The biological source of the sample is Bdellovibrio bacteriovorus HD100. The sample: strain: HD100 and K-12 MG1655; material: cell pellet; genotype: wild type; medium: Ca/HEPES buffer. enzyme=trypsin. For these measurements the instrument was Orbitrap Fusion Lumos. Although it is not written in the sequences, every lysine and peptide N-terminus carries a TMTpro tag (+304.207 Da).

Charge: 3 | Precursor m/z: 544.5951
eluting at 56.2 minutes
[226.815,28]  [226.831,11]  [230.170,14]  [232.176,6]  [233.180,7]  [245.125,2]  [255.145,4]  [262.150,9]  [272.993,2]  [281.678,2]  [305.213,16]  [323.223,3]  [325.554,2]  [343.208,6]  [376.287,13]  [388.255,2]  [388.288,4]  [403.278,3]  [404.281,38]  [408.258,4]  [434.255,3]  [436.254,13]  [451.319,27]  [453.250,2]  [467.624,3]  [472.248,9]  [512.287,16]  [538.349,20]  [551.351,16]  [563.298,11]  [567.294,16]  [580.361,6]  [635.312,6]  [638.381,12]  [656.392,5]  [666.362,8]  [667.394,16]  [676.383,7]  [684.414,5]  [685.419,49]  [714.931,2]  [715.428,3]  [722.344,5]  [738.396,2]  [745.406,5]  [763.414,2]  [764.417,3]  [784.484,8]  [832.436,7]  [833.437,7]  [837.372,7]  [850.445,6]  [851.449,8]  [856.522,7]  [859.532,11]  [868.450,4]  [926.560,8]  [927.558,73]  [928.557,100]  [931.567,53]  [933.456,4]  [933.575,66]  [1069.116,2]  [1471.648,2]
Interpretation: MMVEDSYEAPR
Posterior probability: 0.90
Formula: C63[13C]7H111N15[15N]2O23S2; Calculated mass: 1630.7656 Da; Precursor error: -1.3 ppm; Protein match: L,D-TPase catalytic domain-containing protein (Bd3741, Q6MH22); Taxon: Bdellovibrio bacteriovorus; Order not shown by the fragments: A9-R11
Identified fragments: 255.145: y2-NH3 | 305.213: cleaved tag | 343.208: y3 | 408.258: a1 | 436.254: b1 | 472.248: y4 | 567.294: b2 | 635.312: y5 | 666.362: b3 | 722.344: y6 | 837.372: y7
Probably mixed in: EELSSISEK (3+), giving 451.319: y1 | 563.298: b2 | 580.361: y2 | 667.394: y3 | 676.383: b3 | 763.414: b4 | 850.445: b5